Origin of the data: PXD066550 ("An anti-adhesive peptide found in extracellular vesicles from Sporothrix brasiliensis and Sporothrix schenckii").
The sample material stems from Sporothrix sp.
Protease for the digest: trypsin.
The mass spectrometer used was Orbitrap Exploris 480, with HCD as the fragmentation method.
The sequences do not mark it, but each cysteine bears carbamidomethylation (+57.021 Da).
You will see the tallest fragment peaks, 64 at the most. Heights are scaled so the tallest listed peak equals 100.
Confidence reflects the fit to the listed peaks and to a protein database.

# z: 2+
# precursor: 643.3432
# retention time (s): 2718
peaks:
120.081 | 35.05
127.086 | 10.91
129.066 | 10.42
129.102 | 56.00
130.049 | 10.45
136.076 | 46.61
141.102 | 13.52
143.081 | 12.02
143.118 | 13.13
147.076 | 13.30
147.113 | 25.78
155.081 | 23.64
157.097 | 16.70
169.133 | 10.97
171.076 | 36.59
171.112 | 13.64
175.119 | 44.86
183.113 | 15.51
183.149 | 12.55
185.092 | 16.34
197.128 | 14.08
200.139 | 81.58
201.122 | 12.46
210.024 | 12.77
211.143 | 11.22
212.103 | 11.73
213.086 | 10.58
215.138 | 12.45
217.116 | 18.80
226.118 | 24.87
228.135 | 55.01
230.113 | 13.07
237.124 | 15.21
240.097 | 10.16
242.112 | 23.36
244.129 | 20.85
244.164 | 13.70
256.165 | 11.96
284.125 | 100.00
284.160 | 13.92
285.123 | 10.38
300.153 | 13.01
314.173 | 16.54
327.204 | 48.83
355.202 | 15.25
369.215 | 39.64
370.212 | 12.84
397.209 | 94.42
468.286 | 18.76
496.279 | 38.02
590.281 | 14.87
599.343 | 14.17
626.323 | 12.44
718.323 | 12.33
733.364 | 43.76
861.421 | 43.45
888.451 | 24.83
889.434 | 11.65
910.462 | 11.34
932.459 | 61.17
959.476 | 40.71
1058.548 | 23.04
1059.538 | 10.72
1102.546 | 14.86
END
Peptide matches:
1) NLVAGLQANEEK (confidence 0.99)
Modifications: none | Explained intensity: 24% | Cleavages seen: 5 of 11 | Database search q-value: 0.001 | Precursor neutral mass: 1284.672 Da
Peak assignments:
147.113,y1
590.281,y5
888.451,y8
959.476,y9
1058.548,y10
228.135,b2
327.204,b3
129.102,y1-H2O
200.139,a2
370.212,internal AGLQ